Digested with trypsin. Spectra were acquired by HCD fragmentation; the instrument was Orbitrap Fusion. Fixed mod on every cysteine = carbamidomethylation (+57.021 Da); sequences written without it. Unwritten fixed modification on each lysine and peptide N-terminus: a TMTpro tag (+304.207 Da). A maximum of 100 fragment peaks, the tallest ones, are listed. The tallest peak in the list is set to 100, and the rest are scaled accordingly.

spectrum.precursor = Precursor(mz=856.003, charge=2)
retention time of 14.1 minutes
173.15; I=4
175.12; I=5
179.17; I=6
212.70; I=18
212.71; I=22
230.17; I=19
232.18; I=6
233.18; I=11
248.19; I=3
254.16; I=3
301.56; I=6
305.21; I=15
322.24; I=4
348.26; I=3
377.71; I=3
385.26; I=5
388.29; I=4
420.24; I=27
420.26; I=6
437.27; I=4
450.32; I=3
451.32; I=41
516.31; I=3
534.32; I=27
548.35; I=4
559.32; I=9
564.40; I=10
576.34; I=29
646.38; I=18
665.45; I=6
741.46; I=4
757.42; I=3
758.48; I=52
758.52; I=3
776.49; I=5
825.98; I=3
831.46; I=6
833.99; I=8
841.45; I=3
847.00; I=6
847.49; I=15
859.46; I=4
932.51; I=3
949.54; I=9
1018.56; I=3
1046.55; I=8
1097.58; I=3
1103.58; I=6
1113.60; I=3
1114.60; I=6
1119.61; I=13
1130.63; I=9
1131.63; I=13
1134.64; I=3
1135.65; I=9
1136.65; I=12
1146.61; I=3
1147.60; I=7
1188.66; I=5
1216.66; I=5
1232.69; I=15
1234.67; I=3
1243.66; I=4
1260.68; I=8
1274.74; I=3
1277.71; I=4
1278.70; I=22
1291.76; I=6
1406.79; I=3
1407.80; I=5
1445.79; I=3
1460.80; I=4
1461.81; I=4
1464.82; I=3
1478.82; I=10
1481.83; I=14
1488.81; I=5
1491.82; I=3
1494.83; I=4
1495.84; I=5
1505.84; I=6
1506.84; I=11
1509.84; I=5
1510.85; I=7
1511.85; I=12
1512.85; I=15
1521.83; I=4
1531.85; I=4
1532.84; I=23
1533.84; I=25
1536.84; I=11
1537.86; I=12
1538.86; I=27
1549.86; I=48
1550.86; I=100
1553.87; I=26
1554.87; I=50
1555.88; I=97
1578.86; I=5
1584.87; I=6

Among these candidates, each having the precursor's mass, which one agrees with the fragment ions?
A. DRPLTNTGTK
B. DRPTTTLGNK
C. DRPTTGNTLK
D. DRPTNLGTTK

Candidate C. Matched b and y ions per candidate: 7 for A, 7 for B, 11 for C and 7 for D.

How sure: confident
Labelled peaks: 305.21 intact tag, 420.24 b1, 451.32 y1, 548.35 a2, 559.32 b2-NH3, 564.40 y2, 576.34 b2, 646.38 y9 2+, 665.45 y3, 757.42 b4-NH3, 847.00 p-H2O 2+, 847.49 p-NH3 2+, 932.51 b6, 1018.56 a7, 1046.55 b7, 1119.61 a8, 1147.60 b8, 1232.69 a9, 1243.66 b9-NH3, 1260.68 b9, 1274.74 y9-NH3, 1291.76 y9